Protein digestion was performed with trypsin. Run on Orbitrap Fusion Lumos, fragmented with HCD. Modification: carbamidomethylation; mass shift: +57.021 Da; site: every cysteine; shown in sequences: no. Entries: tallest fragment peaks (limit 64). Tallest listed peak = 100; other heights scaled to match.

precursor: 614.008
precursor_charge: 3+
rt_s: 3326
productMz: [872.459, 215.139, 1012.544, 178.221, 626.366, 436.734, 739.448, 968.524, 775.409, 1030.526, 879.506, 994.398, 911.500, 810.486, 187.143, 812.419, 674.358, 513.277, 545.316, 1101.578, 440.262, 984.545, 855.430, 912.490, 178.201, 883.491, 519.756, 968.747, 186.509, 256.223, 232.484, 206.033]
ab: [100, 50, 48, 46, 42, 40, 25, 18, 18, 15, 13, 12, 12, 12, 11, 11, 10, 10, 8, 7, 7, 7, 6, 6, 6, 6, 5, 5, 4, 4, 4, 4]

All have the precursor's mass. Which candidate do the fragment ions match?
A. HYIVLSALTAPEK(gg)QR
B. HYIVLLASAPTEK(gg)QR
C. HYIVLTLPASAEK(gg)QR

B
Matching b and y ions: 4 for A, 11 for B and 4 for C.

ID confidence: 99%
Fragment ions: y3 = 545.316, y4 = 674.358, y5 = 775.409, y6 = 872.459, y6^2+ = 436.734, y8 = 1030.526, y9 = 1101.578, b4 = 513.277, b5 = 626.366, b6 = 739.448, b7 = 810.486, y6-NH3 = 855.430, b8-H2O = 879.506, b8-H2O^2+ = 440.262